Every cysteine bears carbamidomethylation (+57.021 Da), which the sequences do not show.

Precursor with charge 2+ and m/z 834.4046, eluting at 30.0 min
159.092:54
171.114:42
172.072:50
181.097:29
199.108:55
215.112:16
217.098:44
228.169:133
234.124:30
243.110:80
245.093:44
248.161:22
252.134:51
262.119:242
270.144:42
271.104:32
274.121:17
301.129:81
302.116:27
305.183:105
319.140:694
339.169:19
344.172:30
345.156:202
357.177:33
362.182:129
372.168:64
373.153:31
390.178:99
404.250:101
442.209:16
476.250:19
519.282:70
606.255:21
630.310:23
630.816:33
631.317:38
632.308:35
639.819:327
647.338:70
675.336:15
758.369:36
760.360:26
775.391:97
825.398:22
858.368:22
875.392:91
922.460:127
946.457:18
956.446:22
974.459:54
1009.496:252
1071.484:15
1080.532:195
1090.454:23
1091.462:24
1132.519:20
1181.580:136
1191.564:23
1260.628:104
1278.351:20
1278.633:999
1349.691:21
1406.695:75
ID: FNGAPTASFQQDVGTK (99%)
PTMs: none; Elemental formula: C73H110N20O25; Calculated monoisotopic mass: 1666.7951 Da; Mass error: -0.3 ppm; Bond coverage: 13 of 15; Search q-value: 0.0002; Species: Equus caballus; Precursor neutral mass: 1666.795 Da
Annotation:
ion	m/z
y12	1278.633
b3	319.140
y12++	639.819
y9	1009.496
b2	262.119
y10	1080.532
y11	1181.580
a4	362.182
y8	922.460
y3	305.183
y12-H2O	1260.628
y4	404.250
b4	390.178
y7	775.391
b3-H2O	301.129
int(NGA)	243.110
y14	1406.695
y6	647.338
y5	519.282
b4-H2O	372.168
int(PT)	199.108
int(APT-H2O)	252.134
int(NG)	172.072
b2-NH3	245.093
int(APT)	270.144
int(PT-CO)	171.114
y12-H2O++ iso1	631.317
y7-NH3	758.369
int(PTASFQ)	632.308
y12-H2O++	630.816
int(PTAS)	357.177
b4-NH3	373.153
a2	234.124
int(PT-H2O)	181.097
b3-NH3	302.116
y6-NH3	630.310
p-H2O++	825.398
y2	248.161
y13++	675.336

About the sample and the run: The sample derives from Equus caballus. Sample conditions: material: seminal plasma. Peptides were produced with trypsin as the protease. The peptide ions were fragmented by HCD; the mass spectrometer was Q Exactive HF.